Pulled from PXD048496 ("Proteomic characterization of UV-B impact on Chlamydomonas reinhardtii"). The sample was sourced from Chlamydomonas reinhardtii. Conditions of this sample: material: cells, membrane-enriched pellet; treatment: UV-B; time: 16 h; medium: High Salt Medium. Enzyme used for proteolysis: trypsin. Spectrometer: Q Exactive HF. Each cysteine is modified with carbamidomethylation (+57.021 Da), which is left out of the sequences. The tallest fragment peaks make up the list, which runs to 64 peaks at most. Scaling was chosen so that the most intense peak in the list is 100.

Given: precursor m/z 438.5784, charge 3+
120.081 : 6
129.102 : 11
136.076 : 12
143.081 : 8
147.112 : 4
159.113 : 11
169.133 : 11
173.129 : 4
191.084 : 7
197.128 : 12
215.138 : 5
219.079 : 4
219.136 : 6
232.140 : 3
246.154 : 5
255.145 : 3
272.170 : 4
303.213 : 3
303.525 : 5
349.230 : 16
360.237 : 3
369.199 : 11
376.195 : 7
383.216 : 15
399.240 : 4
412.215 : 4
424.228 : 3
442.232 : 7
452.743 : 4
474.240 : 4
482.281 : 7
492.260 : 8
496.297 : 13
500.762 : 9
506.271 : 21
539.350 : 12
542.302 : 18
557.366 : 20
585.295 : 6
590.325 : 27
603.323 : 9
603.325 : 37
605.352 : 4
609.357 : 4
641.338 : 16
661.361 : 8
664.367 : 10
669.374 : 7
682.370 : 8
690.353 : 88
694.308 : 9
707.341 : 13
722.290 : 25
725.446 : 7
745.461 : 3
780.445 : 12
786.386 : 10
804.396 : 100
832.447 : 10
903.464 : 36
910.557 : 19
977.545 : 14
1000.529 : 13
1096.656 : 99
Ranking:
1) ITVPVYAQHGTK: 0.99
Mods: none; Formula: C60H96N16O17; Theoretical neutral mass: 1312.7139 Da; Precursor mass error: -0.4 ppm; Matched intensity: 24%; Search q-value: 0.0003; Observed mass: 1312.713 Da
Labelled peaks:
| m/z | ion |
|---|---|
| 804.396 | y7 |
| 903.464 | y8 |
| 641.338 | y6 |
| 136.076 | immonium Y |
| 197.128 | b2-H2O |
| 129.102 | y1-H2O |
| 786.386 | y7-H2O |
| 500.762 | y9++ |
| 215.138 | b2 |
| 147.112 | y1 |
| 424.228 | y4-H2O |